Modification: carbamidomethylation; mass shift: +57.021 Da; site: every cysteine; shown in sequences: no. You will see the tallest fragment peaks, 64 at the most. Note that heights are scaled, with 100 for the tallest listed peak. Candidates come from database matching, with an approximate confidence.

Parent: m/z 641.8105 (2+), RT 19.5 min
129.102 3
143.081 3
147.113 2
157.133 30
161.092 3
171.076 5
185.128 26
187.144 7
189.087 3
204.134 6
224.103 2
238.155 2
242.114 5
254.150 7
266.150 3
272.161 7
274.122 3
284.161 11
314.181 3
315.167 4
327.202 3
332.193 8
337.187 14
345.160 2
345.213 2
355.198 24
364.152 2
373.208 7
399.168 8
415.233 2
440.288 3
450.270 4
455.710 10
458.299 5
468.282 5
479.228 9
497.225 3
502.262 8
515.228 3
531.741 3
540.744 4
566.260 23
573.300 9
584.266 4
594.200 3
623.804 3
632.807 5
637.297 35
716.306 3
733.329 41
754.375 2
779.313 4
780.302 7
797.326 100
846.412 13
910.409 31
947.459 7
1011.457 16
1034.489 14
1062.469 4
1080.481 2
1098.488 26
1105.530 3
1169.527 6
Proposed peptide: LASTICASM[Oxidation]QGK [confident]
Chemical formula: C51H91N15O19S2; Mass error: +0.6 ppm; Order taken from the database: none
Interpreted peaks: y1-H2O (129.10) | y1 (147.11) | a2 (157.13) | int(ST-CO) (161.09) | int(ST-H2O) (171.08) | b2 (185.13) | int(ST) (189.09) | y2 (204.13) | b3-H2O (254.15) | b3 (272.16) | int(IC) (274.12) | y3-H2O (314.18) | y3-NH3 (315.17) | y3 (332.19) | int(ICA) (345.16) | a4 (345.21) | b4-H2O (355.20) | b4 (373.21) | y7 2+ (399.17) | y4-CH4SO (415.23) | y8 2+ (455.71) | b5-H2O (468.28) | y4 (479.23) | y9-H2O 2+ (497.23) | y5-CH4SO (502.26) | y10-H2O 2+ (540.74) | y5 (566.26) | y6-CH4SO (573.30) | p-H2O 2+ (632.81) | y6 (637.30) | y7-CH4SO (733.33) | y7-H2O (779.31) | y7-NH3 (780.30) | y7 (797.33) | y8-CH4SO (846.41) | y8 (910.41) | y9-CH4SO (947.46) | y9 (1011.46) | y10-CH4SO (1034.49) | b10-NH3 (1062.47) | y10-H2O (1080.48) | y10 (1098.49) | y11-CH4SO (1105.53) | y11 (1169.53)

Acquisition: The sample originates from Lathyrus oleraceus. Sample conditions: material: chloroplast membrane fraction; extract: sucrose gradient membrane fraction, in-gel tryptic digest. Peptides were generated by digestion with trypsin. These spectra were measured on Orbitrap Eclipse.